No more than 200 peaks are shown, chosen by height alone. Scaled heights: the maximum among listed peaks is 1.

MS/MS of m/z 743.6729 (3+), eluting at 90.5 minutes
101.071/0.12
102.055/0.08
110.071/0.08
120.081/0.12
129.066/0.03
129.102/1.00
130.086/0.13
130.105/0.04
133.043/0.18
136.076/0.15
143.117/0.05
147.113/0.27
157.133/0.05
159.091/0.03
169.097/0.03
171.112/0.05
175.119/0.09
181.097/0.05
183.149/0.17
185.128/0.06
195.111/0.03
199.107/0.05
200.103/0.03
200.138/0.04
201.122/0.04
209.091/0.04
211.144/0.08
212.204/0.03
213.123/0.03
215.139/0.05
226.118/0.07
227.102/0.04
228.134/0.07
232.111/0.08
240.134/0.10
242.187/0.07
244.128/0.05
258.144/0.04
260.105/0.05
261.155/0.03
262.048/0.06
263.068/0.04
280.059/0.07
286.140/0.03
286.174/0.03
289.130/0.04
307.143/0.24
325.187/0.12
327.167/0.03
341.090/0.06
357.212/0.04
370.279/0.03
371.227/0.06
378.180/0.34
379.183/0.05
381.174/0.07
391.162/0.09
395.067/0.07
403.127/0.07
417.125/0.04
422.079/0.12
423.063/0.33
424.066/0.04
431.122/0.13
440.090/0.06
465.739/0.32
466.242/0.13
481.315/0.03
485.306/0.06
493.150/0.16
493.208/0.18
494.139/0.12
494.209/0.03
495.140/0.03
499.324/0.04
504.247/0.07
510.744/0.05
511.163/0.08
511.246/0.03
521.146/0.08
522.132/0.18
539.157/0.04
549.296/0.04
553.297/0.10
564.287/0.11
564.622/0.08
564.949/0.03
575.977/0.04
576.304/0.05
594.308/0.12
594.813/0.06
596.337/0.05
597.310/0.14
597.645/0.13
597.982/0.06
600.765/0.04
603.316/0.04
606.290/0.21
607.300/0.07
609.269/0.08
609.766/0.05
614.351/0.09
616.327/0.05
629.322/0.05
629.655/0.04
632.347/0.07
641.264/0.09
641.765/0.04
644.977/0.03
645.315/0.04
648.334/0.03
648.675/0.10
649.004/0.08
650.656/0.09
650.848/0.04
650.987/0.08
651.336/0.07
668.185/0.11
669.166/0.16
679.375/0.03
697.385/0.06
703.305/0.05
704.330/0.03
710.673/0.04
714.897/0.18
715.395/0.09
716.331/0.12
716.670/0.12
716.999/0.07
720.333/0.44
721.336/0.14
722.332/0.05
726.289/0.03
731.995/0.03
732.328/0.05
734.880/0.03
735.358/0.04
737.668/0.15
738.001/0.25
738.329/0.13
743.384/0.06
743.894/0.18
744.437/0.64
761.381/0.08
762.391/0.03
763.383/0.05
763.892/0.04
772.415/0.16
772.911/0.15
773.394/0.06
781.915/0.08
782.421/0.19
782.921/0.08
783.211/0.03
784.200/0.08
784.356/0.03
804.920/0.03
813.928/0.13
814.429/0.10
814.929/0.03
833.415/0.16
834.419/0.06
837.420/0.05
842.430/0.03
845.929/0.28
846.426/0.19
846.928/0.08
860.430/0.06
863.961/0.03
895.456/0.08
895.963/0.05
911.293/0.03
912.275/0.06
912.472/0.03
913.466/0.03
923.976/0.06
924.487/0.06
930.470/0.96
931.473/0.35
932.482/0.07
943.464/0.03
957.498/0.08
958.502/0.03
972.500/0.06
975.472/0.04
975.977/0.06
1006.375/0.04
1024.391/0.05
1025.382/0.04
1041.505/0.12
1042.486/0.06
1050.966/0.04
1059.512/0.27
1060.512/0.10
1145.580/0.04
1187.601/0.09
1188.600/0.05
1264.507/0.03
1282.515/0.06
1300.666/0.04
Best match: QC(+47.98)C(+57.02)VM(+15.99)DKLKEPLNLDAC(+57.02)K
Assignment confidence: probable
Other candidates: none found
Modifications: trioxidation on C2, carbamidomethylation on C3, oxidation on M5 and carbamidomethylation on C17
Monoisotopic mass: 2227.9945 Da
Precursor error: +1.0 ppm
Cleavages seen: 17 of 17
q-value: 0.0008
Taxon: Mus musculus
Peak labels: 101.071 a1 | 102.055 E immonium | 129.102 y1-H2O | 130.086 y1-NH3 | 130.105 y1-H2O 13C | 133.043 C(cam) immonium | 147.113 y1 | 183.149 internal PL-CO | 199.107 internal EP-CO | 200.138 internal LN-CO | 209.091 internal EP-H2O | 211.144 internal PL | 227.102 internal EP | 228.134 internal LN | 232.111 internal C(+57.02)V-CO | 240.134 internal KE-H2O | 242.187 internal KL | 244.128 internal DK | 258.144 internal KE | 260.105 internal C(+57.02)V | 262.048 b2-H2O | 263.068 internal M(+15.99)D | 280.059 b2 | 307.143 y2 | 325.187 internal PLN | 357.212 internal DKL | 370.279 internal KLK | 371.227 internal LKE | 378.180 y3 | 379.183 y3 13C | 391.162 internal M(+15.99)DK | 422.079 b3-H2O | 423.063 b3-NH3 | 424.066 b3-NH3 13C | 440.090 b3 | 465.739 y8²⁺ | 466.242 y8²⁺ 13C | 485.306 internal DKLK | 493.208 y4 | 494.209 y4 13C | 499.324 internal KLKE | 504.247 internal M(+15.99)DKL | 511.163 a4 | 521.146 b4-H2O | 522.132 b4-NH3 | 539.157 b4 | 553.297 internal PLNLD | 594.308 y10²⁺ | 594.813 y10²⁺ 13C | 597.310 y15³⁺ | 597.645 y15³⁺ 13C | 597.982 y15³⁺ 13C2 | 606.290 y5 | 641.264 b10-H2O²⁺ | 641.765 b10-H2O²⁺ 13C | 650.656 y16³⁺ | 650.848 y11²⁺ | 650.987 y16³⁺ 13C | 668.185 b5-H2O | 669.166 b5-NH3 | 703.305 y6-NH3 | 714.897 y12²⁺ | 715.395 y12²⁺ 13C | 720.333 y6 | 721.336 y6 13C | 737.668 precursor-H2O³⁺ | 738.001 precursor-NH3³⁺ | 738.329 precursor-NH3³⁺ 13C | 772.415 y13²⁺ | 772.911 y13²⁺ 13C | 783.211 b6-H2O | 784.200 b6-NH3 | 813.928 y14-CH4SO²⁺ | 814.429 y14-CH4SO²⁺ 13C | 814.929 y14-CH4SO²⁺ 13C2 | 833.415 y7 | 834.419 y7 13C | 837.420 y14-NH3²⁺ | 845.929 y14²⁺ | 846.426 y14²⁺ 13C | 846.928 y14²⁺ 13C2 | 895.456 y15²⁺ | 895.963 y15²⁺ 13C | 930.470 y8 | 931.473 y8 13C | 932.482 y8 13C2 | 975.472 y16²⁺ | 975.977 y16²⁺ 13C | 1024.391 b8-H2O | 1041.505 y9-H2O | 1042.486 y9-NH3 | 1050.966 y17²⁺ | 1059.512 y9 | 1060.512 y9 13C | 1187.601 y10 | 1188.600 y10 13C | 1282.515 b10-NH3

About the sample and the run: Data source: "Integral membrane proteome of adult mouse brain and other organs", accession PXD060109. Sample species: Mus musculus. Experimental condition: genotype: wild type; material: bladder; extract: integral membrane fraction (carbonate-extracted); time: adult. Proteolysis: trypsin.